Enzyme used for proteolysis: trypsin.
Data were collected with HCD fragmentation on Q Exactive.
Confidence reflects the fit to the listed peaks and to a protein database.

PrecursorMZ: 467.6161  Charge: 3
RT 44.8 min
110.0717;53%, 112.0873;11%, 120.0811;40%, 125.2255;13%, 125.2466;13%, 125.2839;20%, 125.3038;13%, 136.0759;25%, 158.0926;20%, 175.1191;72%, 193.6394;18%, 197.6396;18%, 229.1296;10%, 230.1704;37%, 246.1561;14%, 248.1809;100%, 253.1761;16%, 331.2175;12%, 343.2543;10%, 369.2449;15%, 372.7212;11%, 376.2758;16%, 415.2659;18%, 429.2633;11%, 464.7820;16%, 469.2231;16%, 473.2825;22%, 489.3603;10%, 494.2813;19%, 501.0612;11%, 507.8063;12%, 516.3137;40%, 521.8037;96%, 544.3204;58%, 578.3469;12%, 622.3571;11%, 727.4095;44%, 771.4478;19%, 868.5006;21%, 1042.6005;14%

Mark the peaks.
[(175.1191, "y1"), (246.1561, "y2"), (473.2825, "y4"), (544.3204, "y5"), (771.4478, "y8"), (868.5006, "y9"), (193.6394, "b1++"), (372.7212, "b5++"), (429.2633, "b6++"), (464.7820, "b7++"), (1042.6005, "b8"), (521.8037, "b8++"), (578.3469, "b9++"), (158.0926, "y1-NH3"), (229.1296, "y2-NH3"), (516.3137, "b2-NH3"), (727.4095, "b5-NH3"), (112.0873, "Imm-R-NH3"), (120.0811, "Imm-F"), (230.1704, "whole tag")]

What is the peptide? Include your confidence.
1. [TMT6plex]-RFPGGIANLAR	0.99

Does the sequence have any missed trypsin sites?
1 missed, following R1.

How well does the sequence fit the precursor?
The expected m/z is 467.6156, making the error +1.0 ppm.